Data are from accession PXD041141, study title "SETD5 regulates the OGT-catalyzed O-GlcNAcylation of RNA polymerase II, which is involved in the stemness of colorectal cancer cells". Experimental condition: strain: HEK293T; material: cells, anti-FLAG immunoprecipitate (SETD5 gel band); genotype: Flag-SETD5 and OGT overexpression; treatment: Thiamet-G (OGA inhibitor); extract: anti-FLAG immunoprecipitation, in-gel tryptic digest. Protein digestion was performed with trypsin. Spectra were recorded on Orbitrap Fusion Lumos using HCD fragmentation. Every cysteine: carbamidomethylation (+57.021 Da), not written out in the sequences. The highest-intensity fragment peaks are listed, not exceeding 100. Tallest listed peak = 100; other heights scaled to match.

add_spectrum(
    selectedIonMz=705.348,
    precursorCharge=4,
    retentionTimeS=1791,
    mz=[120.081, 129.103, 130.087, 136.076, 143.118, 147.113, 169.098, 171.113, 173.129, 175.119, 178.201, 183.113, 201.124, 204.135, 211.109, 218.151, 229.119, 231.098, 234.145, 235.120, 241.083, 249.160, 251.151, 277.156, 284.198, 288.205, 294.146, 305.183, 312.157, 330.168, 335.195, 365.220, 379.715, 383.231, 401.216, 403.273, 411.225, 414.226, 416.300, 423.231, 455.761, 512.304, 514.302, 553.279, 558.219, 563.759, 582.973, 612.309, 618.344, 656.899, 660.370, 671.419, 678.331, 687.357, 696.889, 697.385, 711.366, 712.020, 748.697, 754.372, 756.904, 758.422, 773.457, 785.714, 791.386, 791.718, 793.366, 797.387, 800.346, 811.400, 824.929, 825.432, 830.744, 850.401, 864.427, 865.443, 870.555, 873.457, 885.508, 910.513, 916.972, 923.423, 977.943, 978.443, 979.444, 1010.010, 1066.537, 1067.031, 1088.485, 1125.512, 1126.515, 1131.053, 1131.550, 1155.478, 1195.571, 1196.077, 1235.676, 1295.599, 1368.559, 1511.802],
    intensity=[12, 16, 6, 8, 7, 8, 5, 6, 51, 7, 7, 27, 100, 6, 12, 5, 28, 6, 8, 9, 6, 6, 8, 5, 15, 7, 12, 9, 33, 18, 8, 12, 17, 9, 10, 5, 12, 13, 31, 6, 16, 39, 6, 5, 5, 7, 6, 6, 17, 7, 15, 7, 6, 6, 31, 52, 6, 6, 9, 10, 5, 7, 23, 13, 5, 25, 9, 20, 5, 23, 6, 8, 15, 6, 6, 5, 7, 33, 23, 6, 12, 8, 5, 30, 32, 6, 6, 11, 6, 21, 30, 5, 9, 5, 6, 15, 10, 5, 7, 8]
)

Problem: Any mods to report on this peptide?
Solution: None to report.

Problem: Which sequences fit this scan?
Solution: EVTVEENNASPHFEPDLHIEDLRK 99%

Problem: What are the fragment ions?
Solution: a2 = 201.124; y8++ = 512.304; b3-H2O = 312.157; y14++ = 873.457; y3 = 416.300; b2 = 229.119; y6 = 773.457; y20+++ = 797.387; b3 = 330.168; y10++ = 618.344; y1-H2O = 129.103; y7++ = 455.761; y20++ M+1 = 1196.077; y5 = 660.370; b4-H2O = 411.225; y15++ = 916.972; b2-H2O = 211.109; F immonium = 120.081; y18++ M+1 = 1067.031; y19+++ = 754.372; y10 = 1235.676; y19++ M+1 = 1131.550; y1 = 147.113; y13++ M+1 = 825.432; y12 = 1511.802; y18++ = 1066.537; y4-NH3 = 514.302; y13++ = 824.929; y1-NH3 = 130.087; y7 = 910.513; y20++ = 1195.571; y19++ = 1131.053

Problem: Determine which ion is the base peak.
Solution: m/z 201.124 corresponds to a2, i.e. the first 2 residues (EV), charge 1+, minus CO.

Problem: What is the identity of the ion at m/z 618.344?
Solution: m/z 618.344 is y10++: the last 10 residues (PDLHIEDLRK), charge 2+.

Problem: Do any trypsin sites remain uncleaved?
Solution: Missed after R23; count 1.

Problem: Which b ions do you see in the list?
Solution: b2 and b3.